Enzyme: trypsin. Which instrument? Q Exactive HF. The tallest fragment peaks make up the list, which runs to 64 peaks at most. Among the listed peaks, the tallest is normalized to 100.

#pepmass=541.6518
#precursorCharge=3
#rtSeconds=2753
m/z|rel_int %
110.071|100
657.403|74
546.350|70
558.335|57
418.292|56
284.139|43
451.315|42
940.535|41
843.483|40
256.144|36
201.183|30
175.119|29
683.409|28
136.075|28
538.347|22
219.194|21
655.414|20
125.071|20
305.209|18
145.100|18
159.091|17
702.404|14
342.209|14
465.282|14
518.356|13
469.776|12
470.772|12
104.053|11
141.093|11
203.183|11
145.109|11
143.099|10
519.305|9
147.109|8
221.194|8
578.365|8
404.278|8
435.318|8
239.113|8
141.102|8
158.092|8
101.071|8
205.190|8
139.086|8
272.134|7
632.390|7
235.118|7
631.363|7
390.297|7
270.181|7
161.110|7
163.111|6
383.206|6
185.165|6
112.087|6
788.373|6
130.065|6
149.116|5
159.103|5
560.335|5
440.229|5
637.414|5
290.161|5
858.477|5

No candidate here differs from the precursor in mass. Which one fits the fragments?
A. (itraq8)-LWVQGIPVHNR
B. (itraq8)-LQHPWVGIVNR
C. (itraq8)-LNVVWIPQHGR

The answer is B, (itraq8)-LQHPWVGIVNR. Count the b and y ions that match: 2 for A, 10 for B and 2 for C.

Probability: 0.99
Fragment matches: 101.071 (immonium Q), 110.071 (immonium H), 112.087 (immonium R-NH3), 158.092 (y_1-NH3), 159.091 (immonium W), 175.119 (y_1), 235.118 (internal HP), 256.144 (internal PW-CO), 270.181 (internal VGI), 272.134 (y_2-NH3), 284.139 (internal PW), 305.209 (whole tag), 342.209 (b_3^2+), 383.206 (internal PWV), 390.297 (a_1), 418.292 (b_1), 440.229 (internal PWVG), 470.772 (y_8^2+), 518.356 (a_2), 546.350 (b_2), 558.335 (y_5), 655.414 (a_3), 657.403 (y_6), 683.409 (b_3), 843.483 (y_7), 940.535 (y_8)